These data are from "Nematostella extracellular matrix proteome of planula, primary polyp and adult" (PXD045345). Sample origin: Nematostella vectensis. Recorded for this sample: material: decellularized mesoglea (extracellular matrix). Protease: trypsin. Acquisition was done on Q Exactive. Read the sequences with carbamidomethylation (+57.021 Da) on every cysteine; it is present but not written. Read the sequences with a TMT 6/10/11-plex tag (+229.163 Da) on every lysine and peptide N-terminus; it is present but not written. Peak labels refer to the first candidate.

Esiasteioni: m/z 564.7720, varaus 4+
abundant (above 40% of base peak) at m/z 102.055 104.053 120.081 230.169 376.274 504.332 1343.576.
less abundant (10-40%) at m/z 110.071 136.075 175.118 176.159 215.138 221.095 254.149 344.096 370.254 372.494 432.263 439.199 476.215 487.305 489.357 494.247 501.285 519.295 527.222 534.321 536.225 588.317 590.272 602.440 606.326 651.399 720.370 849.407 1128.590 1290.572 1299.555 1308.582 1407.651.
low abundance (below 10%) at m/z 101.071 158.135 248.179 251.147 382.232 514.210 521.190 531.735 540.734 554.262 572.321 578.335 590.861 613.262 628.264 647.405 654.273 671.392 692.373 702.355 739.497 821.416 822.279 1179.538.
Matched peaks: 376.274 [y1], 504.332 [y2], 651.399 [y3], 540.734 [y6 2+], 1179.538 [y7], 590.272 [y7 2+], 1308.582 [y8], 1407.651 [y9], 432.263 [b2], 519.295 [b3], 606.326 [b4], 720.370 [b5], 849.407 [b6], 1343.576 [b10], 487.305 [y2-NH3], 531.735 [y6-H2O 2+], 1290.572 [y8-H2O], 501.285 [b3-H2O], 588.317 [b4-H2O], 702.355 [b5-H2O], 578.335 [a4], 692.373 [a5], 821.416 [a6], 101.071 [immonium Q], 102.055 [immonium E], 104.053 [immonium M], 120.081 [immonium F], 230.169 [tag ion]
Peptide call: TTSSNEVEVEMMFQK and a calcium ion in place of two protons (+37.947 Da), position not fixed by the fragments
Match probability: 90%
Alternatives: none close
Organism: Nematostella vectensis
Observed mass: 2255.059 Da